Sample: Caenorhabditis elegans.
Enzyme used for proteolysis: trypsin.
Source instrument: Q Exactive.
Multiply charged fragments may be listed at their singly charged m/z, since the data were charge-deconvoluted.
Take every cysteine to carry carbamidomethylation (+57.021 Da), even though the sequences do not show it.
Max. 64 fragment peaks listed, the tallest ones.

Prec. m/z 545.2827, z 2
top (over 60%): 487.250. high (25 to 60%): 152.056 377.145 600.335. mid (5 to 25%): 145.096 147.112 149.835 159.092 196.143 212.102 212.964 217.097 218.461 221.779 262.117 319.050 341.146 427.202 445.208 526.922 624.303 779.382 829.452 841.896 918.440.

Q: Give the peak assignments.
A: 147.11: y1 +K | 487.25: y4 +PNE | 600.34: y5 +I | 262.12: b2 +FN | 377.15: b3 +D | 212.10: int(PN) | 341.15: int(PNE)

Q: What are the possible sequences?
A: FNDIIPNEK (99%)

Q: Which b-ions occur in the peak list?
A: b2 and b3.

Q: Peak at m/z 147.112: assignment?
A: Ion: y1. m/z: 147.112. Corresponds to the last residue (K), charge 1+.